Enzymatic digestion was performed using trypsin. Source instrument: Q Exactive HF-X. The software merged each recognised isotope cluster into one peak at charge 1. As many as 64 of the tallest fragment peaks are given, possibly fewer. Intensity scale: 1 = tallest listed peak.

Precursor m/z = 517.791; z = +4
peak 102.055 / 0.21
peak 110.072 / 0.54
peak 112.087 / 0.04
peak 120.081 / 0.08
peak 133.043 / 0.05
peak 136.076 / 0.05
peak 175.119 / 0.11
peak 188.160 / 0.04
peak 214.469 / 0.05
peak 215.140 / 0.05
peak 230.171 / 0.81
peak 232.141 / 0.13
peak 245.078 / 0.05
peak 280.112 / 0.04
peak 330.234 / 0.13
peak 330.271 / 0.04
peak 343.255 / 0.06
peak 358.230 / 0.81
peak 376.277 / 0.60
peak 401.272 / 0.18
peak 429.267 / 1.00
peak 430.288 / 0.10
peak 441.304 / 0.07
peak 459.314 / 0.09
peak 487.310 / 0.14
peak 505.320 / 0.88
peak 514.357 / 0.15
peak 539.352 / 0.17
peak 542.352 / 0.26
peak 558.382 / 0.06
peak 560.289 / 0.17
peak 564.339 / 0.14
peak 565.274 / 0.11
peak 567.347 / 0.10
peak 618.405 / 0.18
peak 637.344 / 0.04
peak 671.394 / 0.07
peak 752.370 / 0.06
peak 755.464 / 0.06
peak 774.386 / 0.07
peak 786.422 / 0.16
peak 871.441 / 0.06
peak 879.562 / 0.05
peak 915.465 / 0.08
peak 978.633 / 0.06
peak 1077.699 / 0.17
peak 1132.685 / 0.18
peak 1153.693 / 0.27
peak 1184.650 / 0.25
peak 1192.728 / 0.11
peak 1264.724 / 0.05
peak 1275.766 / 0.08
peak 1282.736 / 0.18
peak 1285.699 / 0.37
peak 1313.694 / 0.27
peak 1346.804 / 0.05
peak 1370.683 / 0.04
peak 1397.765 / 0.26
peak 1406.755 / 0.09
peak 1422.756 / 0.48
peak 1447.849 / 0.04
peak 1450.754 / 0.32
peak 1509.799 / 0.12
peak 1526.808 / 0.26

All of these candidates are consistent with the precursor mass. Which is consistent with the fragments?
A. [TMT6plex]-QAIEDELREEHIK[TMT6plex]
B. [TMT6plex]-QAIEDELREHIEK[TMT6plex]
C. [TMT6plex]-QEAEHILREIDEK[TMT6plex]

Option B: [TMT6plex]-QAIEDELREHIEK[TMT6plex]. For the b and y ions, the match counts are 14 for A, 17 for B and 3 for C.

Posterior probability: 0.99
Assigned peaks: 429.267 = b2 | 505.320 = y2 | 358.230 = b1 | 230.171 = cleaved tag | 376.277 = y1 | 110.072 = imm. H | 1422.756 = a10 | 1285.699 = a9 | 1450.754 = b10 | 1313.694 = b9 | 1153.693 = y7 | 542.352 = b3 | 1526.808 = y10 | 1397.765 = y9 | 1184.650 = b8 | 102.055 = imm. E | 401.272 = a2 | 1282.736 = y8 | 618.405 = y3 | 786.422 = b5 | 514.357 = a3 | 487.310 = y2-H2O | 330.234 = a1 | 915.465 = b6 | 671.394 = b4 | 755.464 = y4 | 245.078 = int. ED | 1264.724 = y8-H2O | 112.087 = imm. R-NH3